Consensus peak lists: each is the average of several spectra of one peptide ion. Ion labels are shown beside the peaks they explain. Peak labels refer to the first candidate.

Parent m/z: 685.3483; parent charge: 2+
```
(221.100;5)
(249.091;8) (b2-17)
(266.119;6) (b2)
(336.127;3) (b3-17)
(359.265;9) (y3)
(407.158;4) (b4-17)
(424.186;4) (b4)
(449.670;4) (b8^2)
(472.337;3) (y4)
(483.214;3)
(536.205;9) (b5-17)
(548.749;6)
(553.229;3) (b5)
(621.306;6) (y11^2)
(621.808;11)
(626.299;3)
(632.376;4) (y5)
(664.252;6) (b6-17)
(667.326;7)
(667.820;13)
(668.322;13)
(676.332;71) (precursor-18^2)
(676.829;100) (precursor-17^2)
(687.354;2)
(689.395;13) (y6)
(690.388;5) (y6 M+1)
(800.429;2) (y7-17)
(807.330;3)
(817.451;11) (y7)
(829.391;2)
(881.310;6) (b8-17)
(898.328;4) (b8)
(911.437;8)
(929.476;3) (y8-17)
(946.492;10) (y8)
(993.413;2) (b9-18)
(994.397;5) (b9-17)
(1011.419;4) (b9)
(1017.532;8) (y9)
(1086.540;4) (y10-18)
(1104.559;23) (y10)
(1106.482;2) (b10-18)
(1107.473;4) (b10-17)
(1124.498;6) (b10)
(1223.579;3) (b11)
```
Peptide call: QHSAEQGC[Carbamidomethyl]LLVK (near certain)
Modifications: carbamidomethylation on C8 | Molecular formula: C57H96N18O19S | Theoretical neutral mass: 1368.6820 Da | Intensity explained: 82% | Order not shown by the fragments: none

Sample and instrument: The analysed material came from Zea mays. The fragments were produced by CID.